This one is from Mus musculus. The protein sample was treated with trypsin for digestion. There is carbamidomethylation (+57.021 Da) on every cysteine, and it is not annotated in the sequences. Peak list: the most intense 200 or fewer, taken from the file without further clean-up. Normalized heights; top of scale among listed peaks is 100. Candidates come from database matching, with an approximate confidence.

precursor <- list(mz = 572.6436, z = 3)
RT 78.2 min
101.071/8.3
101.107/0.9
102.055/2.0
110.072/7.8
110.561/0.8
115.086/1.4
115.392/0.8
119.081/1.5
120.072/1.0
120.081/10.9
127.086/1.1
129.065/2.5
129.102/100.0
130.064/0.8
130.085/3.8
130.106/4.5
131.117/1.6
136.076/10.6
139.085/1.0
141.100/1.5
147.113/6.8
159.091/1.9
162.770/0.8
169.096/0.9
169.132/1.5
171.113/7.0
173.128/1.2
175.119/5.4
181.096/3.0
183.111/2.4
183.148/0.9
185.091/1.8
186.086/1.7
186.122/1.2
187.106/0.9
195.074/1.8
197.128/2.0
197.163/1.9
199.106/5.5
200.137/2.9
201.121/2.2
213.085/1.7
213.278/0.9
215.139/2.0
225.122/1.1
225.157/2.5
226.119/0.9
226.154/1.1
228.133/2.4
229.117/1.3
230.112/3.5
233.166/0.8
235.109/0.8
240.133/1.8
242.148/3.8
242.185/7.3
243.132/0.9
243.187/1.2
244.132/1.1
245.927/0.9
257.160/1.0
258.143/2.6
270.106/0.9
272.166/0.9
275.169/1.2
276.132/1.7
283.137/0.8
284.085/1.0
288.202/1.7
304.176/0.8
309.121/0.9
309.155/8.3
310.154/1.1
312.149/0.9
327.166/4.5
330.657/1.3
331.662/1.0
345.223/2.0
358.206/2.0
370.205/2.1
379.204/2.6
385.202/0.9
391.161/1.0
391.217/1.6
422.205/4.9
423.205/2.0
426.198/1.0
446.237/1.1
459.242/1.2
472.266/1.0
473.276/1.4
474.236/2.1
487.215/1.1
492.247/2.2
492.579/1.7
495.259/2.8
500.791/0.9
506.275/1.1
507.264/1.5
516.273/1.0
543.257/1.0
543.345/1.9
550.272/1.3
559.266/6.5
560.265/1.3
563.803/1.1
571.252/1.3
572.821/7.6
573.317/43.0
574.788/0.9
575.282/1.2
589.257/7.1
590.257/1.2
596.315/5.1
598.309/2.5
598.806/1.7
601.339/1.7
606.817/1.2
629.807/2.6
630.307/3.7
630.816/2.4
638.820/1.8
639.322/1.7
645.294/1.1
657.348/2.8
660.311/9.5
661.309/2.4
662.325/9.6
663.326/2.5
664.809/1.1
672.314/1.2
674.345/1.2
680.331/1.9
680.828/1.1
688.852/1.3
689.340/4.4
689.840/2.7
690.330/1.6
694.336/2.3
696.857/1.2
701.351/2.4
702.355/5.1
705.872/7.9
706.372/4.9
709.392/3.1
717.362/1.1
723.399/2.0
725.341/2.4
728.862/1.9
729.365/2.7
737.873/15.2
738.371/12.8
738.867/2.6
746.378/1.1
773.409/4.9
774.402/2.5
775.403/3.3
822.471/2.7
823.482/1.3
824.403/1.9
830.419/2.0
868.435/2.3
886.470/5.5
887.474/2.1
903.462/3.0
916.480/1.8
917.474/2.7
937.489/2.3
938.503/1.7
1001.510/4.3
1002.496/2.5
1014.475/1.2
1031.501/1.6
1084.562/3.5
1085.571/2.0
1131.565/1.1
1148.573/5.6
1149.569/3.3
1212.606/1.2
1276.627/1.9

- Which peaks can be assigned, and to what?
  y1 = 147.11; y2 = 275.17; y3 = 422.21; y4 = 559.27; y5 = 660.31; y5++ = 330.66; y6 = 773.41; y7 = 886.47; y8 = 1001.51; y9 = 1148.57; y9++ = 574.79; y10 = 1276.63; y10++ = 638.82; y11++ = 689.34; y12++ = 737.87; b2 = 242.19; b6++ = 358.21; b8++ = 472.27; y1-H2O = 129.10; y1-NH3 = 130.09; y2-H2O = 257.16; y2-NH3 = 258.14; y5-CH4SO = 596.32; y6-CH4SO = 709.39; y8-H2O++ = 492.25; y9-NH3 = 1131.57; y10-CH4SO++ = 606.82; y10-H2O++ = 629.81; y10-NH3++ = 630.31; y11-CH4SO++ = 657.35; y11-H2O++ = 680.33; y12-CH4SO++ = 705.87; y12-H2O++ = 728.86; y12-NH3++ = 729.37; b2-NH3 = 225.16; internal PTQ-H2O = 309.16; internal PTQ = 327.17; internal QFD = 391.16; internal PTQF = 474.24; internal PTQFD = 589.26; imm Q = 101.07; imm K = 101.11; imm H = 110.07; imm F = 120.08; y1-H2O isotope = 130.11; b2 isotope = 243.19; y3 isotope = 423.21; y4 isotope = 560.27; internal PTQFD isotope = 590.26; y10++ isotope = 639.32; y5 isotope = 661.31; y11-H2O++ isotope = 680.83; y11++ isotope = 689.84; y12-CH4SO++ isotope = 706.37; y12++ isotope = 738.37; y12++ 2nd isotope = 738.87; y7 isotope = 887.47; y9 isotope = 1149.57

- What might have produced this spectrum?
  1) LKPTQFDLLTHM[Oxidation]QK (99%)

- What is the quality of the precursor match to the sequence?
  Theoretical m/z = 572.6432, thus error = +0.8 ppm.

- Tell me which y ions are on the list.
  y1, y2, y3, y4, y5, y6, y7, y8, y9, y10, y11 and y12.